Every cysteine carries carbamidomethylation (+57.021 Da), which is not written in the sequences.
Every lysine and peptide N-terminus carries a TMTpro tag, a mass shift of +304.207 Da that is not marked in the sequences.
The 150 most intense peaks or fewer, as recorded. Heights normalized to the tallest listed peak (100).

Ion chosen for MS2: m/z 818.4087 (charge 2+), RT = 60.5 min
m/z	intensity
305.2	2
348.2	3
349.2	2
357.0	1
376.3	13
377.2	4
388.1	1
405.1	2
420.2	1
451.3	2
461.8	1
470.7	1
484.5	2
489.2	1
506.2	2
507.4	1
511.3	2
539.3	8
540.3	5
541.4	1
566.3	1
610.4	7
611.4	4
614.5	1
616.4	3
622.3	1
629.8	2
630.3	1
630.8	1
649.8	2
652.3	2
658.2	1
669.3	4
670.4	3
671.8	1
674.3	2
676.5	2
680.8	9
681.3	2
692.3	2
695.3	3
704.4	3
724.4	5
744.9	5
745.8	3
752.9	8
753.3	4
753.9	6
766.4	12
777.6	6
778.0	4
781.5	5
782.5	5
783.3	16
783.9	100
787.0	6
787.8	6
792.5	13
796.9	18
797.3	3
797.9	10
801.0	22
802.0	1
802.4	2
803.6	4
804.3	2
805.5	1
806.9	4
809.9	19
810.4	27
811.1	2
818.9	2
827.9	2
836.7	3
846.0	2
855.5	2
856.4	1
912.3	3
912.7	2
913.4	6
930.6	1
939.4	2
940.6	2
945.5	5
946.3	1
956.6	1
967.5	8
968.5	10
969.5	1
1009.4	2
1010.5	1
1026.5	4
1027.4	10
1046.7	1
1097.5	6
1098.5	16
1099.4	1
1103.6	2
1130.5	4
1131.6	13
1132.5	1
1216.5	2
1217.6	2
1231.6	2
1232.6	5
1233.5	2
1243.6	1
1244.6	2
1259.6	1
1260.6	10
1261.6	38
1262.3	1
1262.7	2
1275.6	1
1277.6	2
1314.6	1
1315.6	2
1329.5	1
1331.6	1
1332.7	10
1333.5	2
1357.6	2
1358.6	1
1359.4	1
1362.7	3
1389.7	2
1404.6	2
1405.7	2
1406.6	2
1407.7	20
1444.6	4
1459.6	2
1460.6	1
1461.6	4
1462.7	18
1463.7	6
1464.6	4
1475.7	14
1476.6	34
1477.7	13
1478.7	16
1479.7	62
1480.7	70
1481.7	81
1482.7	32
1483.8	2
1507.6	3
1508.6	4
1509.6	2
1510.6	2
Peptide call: AYANGWYTTER
Assignment confidence: good
PTMs: only the fixed ones | Molecular formula: C68[13C]7H107N17[15N]2O22 | Theoretical neutral mass: 1634.8014 Da | Precursor mass error: +0.9 ppm | Matched intensity: 10% | Backbone bonds with an ion: 10 of 10 | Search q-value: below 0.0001
Fragment assignments:
a1	348.2
b1	376.3
b1 13C	377.2
b2	539.3
b3	610.4
y5	669.3
b4	724.4
b5	781.5
y7	912.3
b6	967.5
y8	1026.5
y9	1097.5
b7	1130.5
b8	1231.6
y10	1260.6
b9-NH3	1315.6
b9	1332.7
b9 13C	1333.5
b10-NH3	1444.6
b10	1461.6

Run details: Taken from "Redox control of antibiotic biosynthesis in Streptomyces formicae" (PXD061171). The sample was prepared from Streptomyces formicae. The sample: material: whole-cell biomass; medium: SFM agar; time: 5 days growth. Enzymatic digestion was performed using trypsin. Fragmentation by CID; spectra measured on Orbitrap Eclipse. Fragment masses are of low resolution, good to about 0.5 m/z.